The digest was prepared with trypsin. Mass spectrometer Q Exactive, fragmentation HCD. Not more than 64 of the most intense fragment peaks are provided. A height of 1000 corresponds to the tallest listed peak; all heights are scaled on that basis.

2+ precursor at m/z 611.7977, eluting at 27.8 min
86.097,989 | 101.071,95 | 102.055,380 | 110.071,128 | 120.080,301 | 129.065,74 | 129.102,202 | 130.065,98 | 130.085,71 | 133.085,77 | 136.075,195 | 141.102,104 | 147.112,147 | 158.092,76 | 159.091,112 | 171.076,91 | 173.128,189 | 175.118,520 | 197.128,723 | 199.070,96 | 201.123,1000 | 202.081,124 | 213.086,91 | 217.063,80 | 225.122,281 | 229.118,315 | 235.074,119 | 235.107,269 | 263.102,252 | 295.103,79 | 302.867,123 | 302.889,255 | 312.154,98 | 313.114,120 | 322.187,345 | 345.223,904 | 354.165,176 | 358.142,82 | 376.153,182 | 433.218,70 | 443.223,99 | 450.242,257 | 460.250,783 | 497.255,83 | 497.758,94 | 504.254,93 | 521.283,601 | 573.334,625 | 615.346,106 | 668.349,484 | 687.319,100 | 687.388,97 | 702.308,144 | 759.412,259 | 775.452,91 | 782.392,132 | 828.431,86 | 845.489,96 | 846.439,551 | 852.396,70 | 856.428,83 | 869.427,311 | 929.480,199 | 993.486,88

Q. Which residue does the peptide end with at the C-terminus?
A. Arginine [R].

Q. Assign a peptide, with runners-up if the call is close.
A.
1. [Gln->pyro-Glu]-QIESNFAQFR (prob. 99%)

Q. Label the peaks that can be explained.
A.
86.097,imm(L/I)
101.071,imm(Q)
102.055,imm(E)
120.080,imm(F)
158.092,y1-NH3
175.118,y1
197.128,a2
225.122,b2
322.187,y2
354.165,b3
433.218,y3-NH3
450.242,y3
504.254,y4-NH3
521.283,y4
668.349,y5
702.308,b6
782.392,y6
852.396,y7-NH3
869.427,y7

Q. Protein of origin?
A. Dystrophin (Dmd, P11531), residues 1960 to 1969.